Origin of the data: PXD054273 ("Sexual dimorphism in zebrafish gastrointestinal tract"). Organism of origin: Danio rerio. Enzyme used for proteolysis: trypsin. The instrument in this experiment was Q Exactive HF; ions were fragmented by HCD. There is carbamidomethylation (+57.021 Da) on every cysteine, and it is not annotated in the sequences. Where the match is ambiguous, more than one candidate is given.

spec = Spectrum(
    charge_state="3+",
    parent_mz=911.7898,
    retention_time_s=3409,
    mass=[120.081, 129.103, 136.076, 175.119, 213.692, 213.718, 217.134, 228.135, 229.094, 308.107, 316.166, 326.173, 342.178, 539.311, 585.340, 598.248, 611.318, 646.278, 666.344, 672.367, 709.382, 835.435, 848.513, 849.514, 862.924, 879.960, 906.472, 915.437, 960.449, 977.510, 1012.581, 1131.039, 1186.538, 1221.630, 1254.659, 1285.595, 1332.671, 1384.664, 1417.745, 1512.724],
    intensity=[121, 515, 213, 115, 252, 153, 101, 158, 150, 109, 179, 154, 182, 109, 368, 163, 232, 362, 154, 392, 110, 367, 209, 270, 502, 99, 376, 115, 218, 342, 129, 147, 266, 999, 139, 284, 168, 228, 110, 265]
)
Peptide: AYKPEQQDPEVVQPFAAYSPAGNVK (confidence 0.90)
Precursor mass error: +1.1 ppm
Species: Danio rerio
Measured neutral mass: 2732.348 Da
Peaks accounted for: 585.34 = y6, 672.37 = y7, 835.44 = y8, 906.47 = y9, 977.51 = y10, 1221.63 = y12, 611.32 = y12 2+, 960.45 = b8, 1186.54 = b10, 1285.60 = b11, 1384.66 = b12, 1512.72 = b13, 129.10 = y1-H2O, 1332.67 = y13-NH3, 666.34 = y13-H2O 2+, 228.14 = internal VQ, 316.17 = internal PFA, 326.17 = internal PEV, 342.18 = internal AGNV, 598.25 = internal PEQQD, 120.08 = Imm-F, 136.08 = Imm-Y